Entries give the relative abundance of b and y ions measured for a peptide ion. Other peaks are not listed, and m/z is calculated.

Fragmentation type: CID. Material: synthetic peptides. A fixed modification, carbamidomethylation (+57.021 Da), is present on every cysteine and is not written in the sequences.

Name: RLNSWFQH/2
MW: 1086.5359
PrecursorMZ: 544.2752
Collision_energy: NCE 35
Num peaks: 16
156.077 12 y1
270.192 1 b2
284.135 3 y2
329.177 3 b5^2+
384.235 4 b3
402.711 3 b6^2+
431.204 10 y3
466.225 2 y7^2+
471.267 6 b4
617.283 3 y4
657.347 25 b5
704.315 3 y5
804.415 33 b6
818.358 1 y6
931.442 2 y7
932.474 100 b7

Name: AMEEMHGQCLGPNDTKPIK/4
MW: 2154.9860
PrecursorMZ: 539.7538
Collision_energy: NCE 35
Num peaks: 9
203.085 3 b2
456.761 1 y8^2+
485.345 3 y4
522.268 5 y14^3+
565.948 4 y15^3+
608.963 6 y16^3+
621.829 2 y11^2+
651.977 100 y17^3+
695.657 6 y18^3+

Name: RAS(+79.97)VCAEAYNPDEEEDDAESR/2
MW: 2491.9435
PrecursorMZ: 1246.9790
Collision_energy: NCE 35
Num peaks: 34
391.194 1 y3
462.231 58 y4
494.212 3 b4
577.258 65 y5
654.243 8 b5
692.285 14 y6
707.776 3 b12^2+
725.280 7 b6
784.803 1 y13^2+
821.327 21 y7
854.323 27 b7
925.360 15 b8
950.370 24 y8
1000.377 1 y17^2+
1016.367 2 b17^2+
1049.911 2 y18^2+
1079.412 100 y9
1088.423 34 b9
1168.928 4 y20^2+
1194.439 9 y10
1202.466 47 b10
1291.492 84 y11
1299.519 8 b11
1405.535 49 y12
1414.546 46 b12
1543.588 14 b13
1568.598 24 y13
1639.635 44 y14
1672.631 5 b14
1768.678 14 y15
1801.673 7 b15
1839.715 10 y16
1916.700 24 b16
1999.746 27 y17

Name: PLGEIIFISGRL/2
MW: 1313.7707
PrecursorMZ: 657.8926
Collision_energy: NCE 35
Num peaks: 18
268.166 1 b3
345.224 4 y3
397.208 4 b4
432.257 5 y4
510.292 6 b5
524.313 13 y9^2+
545.341 8 y5
552.824 100 y10^2+
592.345 19 b11^2+
609.366 5 y11^2+
623.376 14 b6
692.409 9 y6
770.445 5 b7
805.493 7 y7
883.529 6 b8
918.577 2 y8
970.561 2 b9
1104.641 10 y10

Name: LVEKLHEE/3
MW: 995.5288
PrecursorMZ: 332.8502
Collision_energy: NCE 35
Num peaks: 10
148.060 3 y1
213.160 10 b2
277.103 1 y2
292.194 1 b5^2+
360.724 3 b6^2+
392.695 56 y6^2+
425.245 5 b7^2+
442.230 100 y7^2+
527.246 2 y4
655.341 2 y5

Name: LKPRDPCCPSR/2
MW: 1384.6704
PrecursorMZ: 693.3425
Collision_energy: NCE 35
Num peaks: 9
359.204 2 y3
495.340 4 b4
514.244 2 b8^2+
519.234 2 y4
572.753 13 y9^2+
610.367 84 b5
636.800 1 y10^2+
776.318 100 y6
891.345 4 y7

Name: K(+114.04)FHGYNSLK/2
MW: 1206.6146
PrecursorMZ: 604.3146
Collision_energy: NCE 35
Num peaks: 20
260.197 5 y2
347.229 6 y3
374.182 1 b5^2+
390.214 40 b2
409.711 6 y7^2+
431.204 2 b6^2+
461.272 8 y4
474.720 12 b7^2+
483.246 11 y8^2+
527.273 25 b3
531.262 7 b8^2+
584.294 6 b4
624.335 8 y5
681.357 57 y6
747.357 7 b5
818.416 100 y7
861.400 8 b6
948.432 11 b7
965.484 7 y8
1061.516 36 b8

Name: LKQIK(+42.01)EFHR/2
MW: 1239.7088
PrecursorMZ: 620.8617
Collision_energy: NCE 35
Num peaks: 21
175.119 2 y1
242.186 20 b2
294.648 1 y4^2+
312.178 15 y2
370.245 27 b3
379.701 5 y5^2+
436.243 2 y6^2+
459.246 28 y3
465.276 5 b7^2+
483.329 17 b4
500.272 29 y7^2+
533.806 3 b8^2+
564.320 39 y8^2+
588.289 72 y4
653.434 17 b5
758.394 69 y5
782.477 11 b6
871.478 67 y6
929.545 14 b7
999.537 100 y7
1066.604 28 b8

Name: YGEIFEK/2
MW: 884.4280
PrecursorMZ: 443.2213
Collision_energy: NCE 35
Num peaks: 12
147.113 11 y1
221.092 50 b2
276.155 11 y2
333.179 6 y5^2+
350.135 36 b3
423.224 54 y3
463.219 10 b4
536.308 60 y4
610.287 6 b5
665.350 85 y5
722.372 100 y6
739.330 12 b6